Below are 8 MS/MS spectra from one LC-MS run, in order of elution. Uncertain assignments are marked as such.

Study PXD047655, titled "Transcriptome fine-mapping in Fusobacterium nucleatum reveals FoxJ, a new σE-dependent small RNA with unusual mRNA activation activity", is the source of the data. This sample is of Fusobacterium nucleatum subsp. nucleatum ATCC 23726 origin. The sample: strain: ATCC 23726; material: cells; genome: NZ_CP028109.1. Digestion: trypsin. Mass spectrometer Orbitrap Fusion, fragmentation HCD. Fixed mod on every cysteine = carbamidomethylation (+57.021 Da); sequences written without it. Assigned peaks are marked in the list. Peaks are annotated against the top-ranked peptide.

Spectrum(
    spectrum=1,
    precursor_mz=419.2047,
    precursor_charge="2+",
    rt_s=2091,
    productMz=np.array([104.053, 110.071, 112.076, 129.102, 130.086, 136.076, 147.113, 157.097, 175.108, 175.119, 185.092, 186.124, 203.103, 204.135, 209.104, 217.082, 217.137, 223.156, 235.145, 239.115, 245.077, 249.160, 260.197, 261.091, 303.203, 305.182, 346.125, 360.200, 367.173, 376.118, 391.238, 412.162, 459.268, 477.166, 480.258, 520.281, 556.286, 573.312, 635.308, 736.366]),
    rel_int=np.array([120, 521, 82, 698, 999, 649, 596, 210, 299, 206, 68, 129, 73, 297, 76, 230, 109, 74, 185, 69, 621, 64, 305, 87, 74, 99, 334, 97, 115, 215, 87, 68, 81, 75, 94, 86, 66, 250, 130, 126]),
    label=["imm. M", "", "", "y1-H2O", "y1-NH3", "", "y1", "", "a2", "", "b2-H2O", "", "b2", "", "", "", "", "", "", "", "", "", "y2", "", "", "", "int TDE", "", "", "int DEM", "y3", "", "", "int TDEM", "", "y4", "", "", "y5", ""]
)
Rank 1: TTDEMIK
Match probability: 50%
Runners-up: TTDEMLK, 50%
I/L variants: identical fragment masses.

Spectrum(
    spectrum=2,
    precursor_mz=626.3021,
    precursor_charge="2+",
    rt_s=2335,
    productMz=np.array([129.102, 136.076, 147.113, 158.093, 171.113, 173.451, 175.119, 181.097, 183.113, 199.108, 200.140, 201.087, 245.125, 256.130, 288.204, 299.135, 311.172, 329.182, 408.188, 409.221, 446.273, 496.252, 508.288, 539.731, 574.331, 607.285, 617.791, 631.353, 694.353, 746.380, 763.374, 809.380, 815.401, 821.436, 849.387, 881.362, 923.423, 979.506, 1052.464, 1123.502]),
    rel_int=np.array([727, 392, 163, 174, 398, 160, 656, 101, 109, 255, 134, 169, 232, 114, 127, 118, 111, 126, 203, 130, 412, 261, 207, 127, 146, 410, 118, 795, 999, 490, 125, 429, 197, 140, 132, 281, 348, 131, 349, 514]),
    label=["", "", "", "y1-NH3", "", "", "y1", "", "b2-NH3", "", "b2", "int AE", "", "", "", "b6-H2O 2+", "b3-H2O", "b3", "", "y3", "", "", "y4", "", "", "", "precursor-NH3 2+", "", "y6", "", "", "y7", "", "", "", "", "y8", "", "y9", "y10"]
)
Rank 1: KAENDGEVSFR
Match probability: 99%
Precursor mass error: +0.4 ppm; Explained intensity: 42%; Bond coverage: 8 of 10; From protein: DNA-directed RNA polymerase subunit beta' (rpoC, Q8RHI7); Location: 909-919

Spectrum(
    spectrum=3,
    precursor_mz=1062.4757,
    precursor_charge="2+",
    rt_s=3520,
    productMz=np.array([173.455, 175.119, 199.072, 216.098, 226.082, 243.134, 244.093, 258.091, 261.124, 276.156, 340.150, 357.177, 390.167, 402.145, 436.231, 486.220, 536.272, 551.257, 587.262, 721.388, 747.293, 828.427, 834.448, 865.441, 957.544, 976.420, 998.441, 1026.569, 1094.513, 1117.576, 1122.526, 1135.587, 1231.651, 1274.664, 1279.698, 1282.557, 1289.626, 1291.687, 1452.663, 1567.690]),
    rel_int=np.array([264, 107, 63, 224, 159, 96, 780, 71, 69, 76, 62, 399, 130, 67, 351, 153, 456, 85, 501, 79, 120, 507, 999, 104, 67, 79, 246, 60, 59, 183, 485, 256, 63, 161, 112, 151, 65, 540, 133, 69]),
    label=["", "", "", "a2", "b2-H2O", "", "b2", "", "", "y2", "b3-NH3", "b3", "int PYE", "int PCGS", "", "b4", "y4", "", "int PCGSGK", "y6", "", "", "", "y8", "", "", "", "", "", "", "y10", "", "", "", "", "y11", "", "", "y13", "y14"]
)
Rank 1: NEIEADGLCPCGSGKPYEK
Match probability: 99%
Precursor mass error: +3.2 ppm; Explained intensity: 47%; Bond coverage: 11 of 18; From protein: Protein translocase subunit SecA (secA, Q8RI93); Location: 847-865

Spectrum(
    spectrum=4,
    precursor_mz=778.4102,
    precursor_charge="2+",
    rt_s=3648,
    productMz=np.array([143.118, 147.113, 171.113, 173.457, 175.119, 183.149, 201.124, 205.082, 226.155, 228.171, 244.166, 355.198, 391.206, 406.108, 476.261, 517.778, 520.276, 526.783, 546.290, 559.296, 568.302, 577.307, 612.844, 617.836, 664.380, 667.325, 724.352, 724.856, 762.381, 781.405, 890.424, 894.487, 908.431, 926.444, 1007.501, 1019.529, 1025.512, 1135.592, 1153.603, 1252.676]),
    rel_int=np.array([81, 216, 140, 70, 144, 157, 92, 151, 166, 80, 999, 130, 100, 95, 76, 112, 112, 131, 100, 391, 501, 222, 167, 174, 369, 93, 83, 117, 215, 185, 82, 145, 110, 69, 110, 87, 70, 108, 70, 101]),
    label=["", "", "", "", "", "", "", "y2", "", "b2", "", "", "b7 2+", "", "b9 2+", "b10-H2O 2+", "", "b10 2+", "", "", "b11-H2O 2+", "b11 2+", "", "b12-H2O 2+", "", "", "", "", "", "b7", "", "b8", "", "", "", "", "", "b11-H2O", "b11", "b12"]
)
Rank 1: KVVMGEHIGTTVVAD
Match probability: 99%
Precursor mass error: -1.1 ppm; Explained intensity: 33%; Bond coverage: 8 of 14; From protein: Uridylate kinase (pyrH, Q8R6G5); Location: 225-239

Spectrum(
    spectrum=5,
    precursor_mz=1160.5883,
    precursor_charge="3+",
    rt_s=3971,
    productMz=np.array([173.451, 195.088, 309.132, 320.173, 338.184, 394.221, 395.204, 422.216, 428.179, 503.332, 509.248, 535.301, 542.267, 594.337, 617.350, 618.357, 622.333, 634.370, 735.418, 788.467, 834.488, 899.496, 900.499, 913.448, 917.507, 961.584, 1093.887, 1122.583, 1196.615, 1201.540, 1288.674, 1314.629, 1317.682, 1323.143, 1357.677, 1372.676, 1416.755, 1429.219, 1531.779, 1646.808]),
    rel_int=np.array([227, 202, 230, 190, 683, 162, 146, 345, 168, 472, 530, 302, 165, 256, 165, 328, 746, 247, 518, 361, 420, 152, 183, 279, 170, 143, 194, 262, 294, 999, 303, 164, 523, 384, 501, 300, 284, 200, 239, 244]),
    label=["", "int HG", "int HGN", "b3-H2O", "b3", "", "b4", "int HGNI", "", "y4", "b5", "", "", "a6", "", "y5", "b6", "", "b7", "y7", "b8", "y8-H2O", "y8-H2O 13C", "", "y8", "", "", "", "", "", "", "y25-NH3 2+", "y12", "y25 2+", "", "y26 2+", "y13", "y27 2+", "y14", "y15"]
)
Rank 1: TVHGNIIVGPTASDVENKDDVGNTQEGLDTVRK isolated at M+1
Match probability: 90%
Explained intensity: 65%; Bond coverage: 14 of 32

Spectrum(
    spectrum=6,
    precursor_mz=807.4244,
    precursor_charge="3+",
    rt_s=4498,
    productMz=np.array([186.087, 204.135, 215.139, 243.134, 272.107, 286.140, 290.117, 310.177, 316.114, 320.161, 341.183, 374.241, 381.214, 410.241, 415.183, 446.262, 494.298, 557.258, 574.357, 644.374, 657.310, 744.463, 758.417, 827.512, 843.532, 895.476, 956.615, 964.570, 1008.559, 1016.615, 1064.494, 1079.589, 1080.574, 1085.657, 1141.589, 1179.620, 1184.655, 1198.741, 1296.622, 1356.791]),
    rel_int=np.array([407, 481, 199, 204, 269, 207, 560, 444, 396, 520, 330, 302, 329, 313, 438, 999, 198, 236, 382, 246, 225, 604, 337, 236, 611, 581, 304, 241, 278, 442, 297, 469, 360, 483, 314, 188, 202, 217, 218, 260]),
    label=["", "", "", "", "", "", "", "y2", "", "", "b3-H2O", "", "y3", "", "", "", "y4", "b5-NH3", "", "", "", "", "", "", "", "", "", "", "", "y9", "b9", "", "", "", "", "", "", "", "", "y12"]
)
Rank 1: KTETNPETYPDKPVNVIIAYK
Match probability: 90%
Precursor mass error: -5.0 ppm; Explained intensity: 18%; Bond coverage: 5 of 20; From protein: Recombinase RecA (HMPREF0397_1072, D5RCY7); Location: 25-45
Another precursor seems to contribute: VGEEIEIVGIKPTTK (2+, m/z 806.96): b3 286.140, b4 415.183, y4 446.262, y5 574.357, b6 657.310, y7 744.463, y8 843.532, y9 956.615, y10 1085.657, y11 1198.741

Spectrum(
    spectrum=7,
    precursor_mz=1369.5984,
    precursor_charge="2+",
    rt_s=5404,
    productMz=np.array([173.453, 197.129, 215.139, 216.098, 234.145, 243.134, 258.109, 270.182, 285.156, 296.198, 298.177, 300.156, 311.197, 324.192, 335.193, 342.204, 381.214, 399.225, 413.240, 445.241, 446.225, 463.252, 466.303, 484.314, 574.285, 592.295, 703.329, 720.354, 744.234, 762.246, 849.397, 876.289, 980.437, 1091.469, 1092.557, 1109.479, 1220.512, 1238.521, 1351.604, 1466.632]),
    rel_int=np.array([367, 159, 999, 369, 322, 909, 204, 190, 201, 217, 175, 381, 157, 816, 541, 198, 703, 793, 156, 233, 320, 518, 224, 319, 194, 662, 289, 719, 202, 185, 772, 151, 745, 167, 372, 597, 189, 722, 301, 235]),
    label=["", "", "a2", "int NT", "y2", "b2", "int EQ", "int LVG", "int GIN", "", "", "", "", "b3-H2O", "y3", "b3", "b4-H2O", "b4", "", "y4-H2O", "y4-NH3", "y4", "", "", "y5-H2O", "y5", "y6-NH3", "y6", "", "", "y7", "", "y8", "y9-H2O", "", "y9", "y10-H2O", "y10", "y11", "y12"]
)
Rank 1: ELVGINTGDDEEDIEEMEQEQTSK
Match probability: 99%
Precursor mass error: +2.3 ppm; Explained intensity: 81%; Bond coverage: 14 of 23; From protein: Cell division protein SepF (HMPREF0397_0207, D5RAH2); Location: 9-32

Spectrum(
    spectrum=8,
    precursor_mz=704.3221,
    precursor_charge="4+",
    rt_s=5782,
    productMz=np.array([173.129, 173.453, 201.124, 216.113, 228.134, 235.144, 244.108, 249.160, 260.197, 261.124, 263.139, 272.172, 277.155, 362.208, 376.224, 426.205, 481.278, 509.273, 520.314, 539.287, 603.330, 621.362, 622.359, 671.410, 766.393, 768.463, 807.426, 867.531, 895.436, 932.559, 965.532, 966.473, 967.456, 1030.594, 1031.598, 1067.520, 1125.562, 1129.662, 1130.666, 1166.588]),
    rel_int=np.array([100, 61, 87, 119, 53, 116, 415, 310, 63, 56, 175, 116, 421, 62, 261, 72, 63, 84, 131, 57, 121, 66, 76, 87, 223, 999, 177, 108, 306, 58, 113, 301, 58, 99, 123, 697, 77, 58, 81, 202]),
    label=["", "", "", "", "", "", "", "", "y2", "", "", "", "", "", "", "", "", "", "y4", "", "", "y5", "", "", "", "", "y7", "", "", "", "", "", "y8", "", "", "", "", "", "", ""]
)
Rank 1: GSQFSQPLFEFHGACPGCGETPYIK
Match probability: 60%